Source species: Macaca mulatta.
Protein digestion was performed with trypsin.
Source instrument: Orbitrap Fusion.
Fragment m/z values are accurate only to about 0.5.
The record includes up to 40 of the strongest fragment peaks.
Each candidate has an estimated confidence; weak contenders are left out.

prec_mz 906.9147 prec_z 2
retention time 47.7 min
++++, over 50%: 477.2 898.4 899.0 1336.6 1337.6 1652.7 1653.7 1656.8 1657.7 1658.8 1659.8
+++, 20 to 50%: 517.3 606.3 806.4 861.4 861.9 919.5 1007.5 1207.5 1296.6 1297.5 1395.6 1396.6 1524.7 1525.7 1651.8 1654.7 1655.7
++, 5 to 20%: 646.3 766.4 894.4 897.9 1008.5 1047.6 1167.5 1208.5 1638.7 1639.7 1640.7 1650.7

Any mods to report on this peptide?
Yes, namely a TMTpro tag on the N-terminus, carbamidomethylation on C4 and carbamidomethylation on C7.

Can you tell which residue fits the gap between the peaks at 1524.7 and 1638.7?
The residue mass of asparagine (N) is 114.0, which matches the gap of 114.0.

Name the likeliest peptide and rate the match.
[+304.2071]-GDEC[+57.0215]QLC[+57.0215]EVENR
Match confidence: confident, 99%

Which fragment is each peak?
b2	477.2
y4	517.3
b3	606.3
y5	646.3
b4	766.4
y6	806.4
b5	894.4
p-H2O(2+)	897.9
y7	919.5
b6	1007.5
b6 13C	1008.5
y8	1047.6
b7	1167.5
y9	1207.5
y9 13C	1208.5
b8	1296.6
b8 13C	1297.5
y10	1336.6
y10 13C	1337.6
b9	1395.6
b9 13C	1396.6
b10	1524.7
b10 13C	1525.7
b11	1638.7
b11 13C	1639.7

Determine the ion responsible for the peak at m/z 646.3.
m/z 646.3 = y5; the last 5 residues (EVENR), charge 1+.

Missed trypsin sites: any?
No, none.

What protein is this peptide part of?
Attractin (ATRN, F6X837), residues 1135 to 1146 (not unique: other genes encoding it, 1).

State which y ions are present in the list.
y4, y5, y6, y7, y8, y9 and y10.